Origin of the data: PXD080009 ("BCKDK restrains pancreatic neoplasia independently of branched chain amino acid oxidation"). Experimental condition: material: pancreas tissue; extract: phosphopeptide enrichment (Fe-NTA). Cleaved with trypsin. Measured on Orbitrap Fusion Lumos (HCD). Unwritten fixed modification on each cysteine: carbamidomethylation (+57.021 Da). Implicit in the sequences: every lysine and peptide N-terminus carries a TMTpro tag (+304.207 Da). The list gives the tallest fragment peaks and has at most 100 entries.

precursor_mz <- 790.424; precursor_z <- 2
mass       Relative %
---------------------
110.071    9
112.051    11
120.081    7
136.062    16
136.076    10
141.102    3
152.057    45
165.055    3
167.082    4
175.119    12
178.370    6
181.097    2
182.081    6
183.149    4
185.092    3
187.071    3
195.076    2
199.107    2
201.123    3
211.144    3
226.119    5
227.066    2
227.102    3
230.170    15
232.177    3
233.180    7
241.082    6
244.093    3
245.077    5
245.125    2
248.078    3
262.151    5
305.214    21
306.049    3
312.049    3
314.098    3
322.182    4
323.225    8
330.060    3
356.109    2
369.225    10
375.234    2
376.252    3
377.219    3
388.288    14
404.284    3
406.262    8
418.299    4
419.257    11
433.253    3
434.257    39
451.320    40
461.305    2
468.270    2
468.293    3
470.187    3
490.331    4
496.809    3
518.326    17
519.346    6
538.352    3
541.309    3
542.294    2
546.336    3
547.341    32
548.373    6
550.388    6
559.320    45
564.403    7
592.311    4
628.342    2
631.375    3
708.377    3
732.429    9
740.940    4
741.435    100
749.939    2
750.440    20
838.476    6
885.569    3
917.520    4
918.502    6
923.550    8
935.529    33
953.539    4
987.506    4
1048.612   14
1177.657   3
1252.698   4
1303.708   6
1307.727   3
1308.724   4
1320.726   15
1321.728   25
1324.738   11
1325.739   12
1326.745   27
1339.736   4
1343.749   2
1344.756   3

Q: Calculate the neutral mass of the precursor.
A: That works out to 1578.833 Da: (m/z − 1.00728) × 2.

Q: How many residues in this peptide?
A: 11 residues long.

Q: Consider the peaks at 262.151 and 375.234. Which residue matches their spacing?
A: A difference of 113.083 is observed; it matches leucine or isoleucine (L/I), residue mass 113.084.

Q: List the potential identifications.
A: {"ELPPLS(+79.97)PSLSR": "very high, 99%"}

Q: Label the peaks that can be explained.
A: 559.320 [y5], 434.257 [b1], 935.529 [y9-H3PO4], 547.341 [b2], 305.214 [tag ion], 1048.612 [y10-H3PO4], 175.119 [y1], 406.262 [a1], 923.550 [b6-H3PO4], 838.476 [y8-H3PO4], 519.346 [a2], 262.151 [y2], 541.309 [y5-H2O], 468.270 [y9-H3PO4^2+], 245.125 [y2-NH3], 628.342 [y6-H3PO4], 542.294 [y5-NH3], 375.234 [y3]